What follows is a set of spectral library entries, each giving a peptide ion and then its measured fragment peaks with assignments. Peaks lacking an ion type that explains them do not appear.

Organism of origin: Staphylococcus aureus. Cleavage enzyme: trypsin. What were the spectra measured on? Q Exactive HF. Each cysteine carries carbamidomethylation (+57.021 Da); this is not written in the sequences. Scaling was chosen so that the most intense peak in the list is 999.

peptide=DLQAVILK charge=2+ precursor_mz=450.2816
72.081	130	imm. V
84.045	117	imm. Q-NH3
84.081	86	imm. K-NH3
86.097	601	imm. L/I
88.040	85	a1
101.071	198	imm. Q
129.102	115	y1-H2O
130.086	104	y1-NH3
147.113	203	y1
171.113	61	int(AV)
200.103	77	int(QA)
201.123	999	a2
229.118	92	b2
242.186	32	y2-H2O
260.197	179	y2
284.197	104	int(AVI)
299.171	146	int(QAV)
373.281	97	y3
412.255	43	int(LQAV)
472.349	38	y4
543.386	70	y5
654.418	49	y6-NH3
671.444	48	y6
Reliability: 99%